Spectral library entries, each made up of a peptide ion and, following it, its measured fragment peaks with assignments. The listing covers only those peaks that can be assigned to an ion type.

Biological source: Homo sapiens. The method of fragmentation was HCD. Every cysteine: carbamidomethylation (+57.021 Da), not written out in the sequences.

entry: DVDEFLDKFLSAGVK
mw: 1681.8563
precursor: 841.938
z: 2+
1224.7141|37% = y11
1109.5087|14% = b9
1077.6426|83% = y10
964.5506|95% = y9
849.5221|41% = y8
784.4146|14% = y14^2
734.8840|56% = y13^2
721.4276|66% = y7
677.3812|11% = y12^2
612.8528|17% = y11^2
606.2389|15% = b5
574.3571|30% = y6
461.2725|61% = y5
459.1729|71% = b4
431.1757|17% = a4
392.1448|30% = internal-DEF
374.2408|18% = y4
330.1301|70% = b3
303.2043|31% = y3
246.1818|12% = y2
245.0781|86% = internal-DE
229.1193|41% = internal-LD
215.1038|56% = b2
201.1241|38% = internal-LS
187.1086|91% = a2
183.1134|13% = internal-LS-H2O
173.1291|31% = internal-LS-CO
147.1135|55% = y1
130.0864|43% = y1-NH3
129.1027|100% = y1-H2O
120.0814|87% = Imm-F
Match probability: 0.99

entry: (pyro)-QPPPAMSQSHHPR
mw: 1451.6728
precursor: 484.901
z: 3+
1147.5447|4% = y10
1050.4874|10% = y9
979.4581|6% = y8
848.4095|18% = y7
761.3795|3% = y6
633.3226|12% = y5
623.3058|100% = y11^2 isotope
622.8043|95% = y11^2
574.2781|100% = y10^2
565.7715|5% = y10-NH3^2
565.2647|4% = y10-H2O^2
546.2926|10% = y4
525.7471|25% = y9^2
490.2343|24% = y8^2
424.7102|14% = y7^2
415.5382|76% = y11^3
409.2328|20% = y3
383.1876|26% = y10^3
306.1460|5% = b3
272.1730|48% = y2
266.1530|3% = internal-PPA
209.0928|87% = b2
181.0979|56% = a2
175.1195|13% = y1
169.0977|13% = internal-PA
141.1026|3% = internal-PA-CO
110.0716|10% = Imm-H
Match probability: 0.99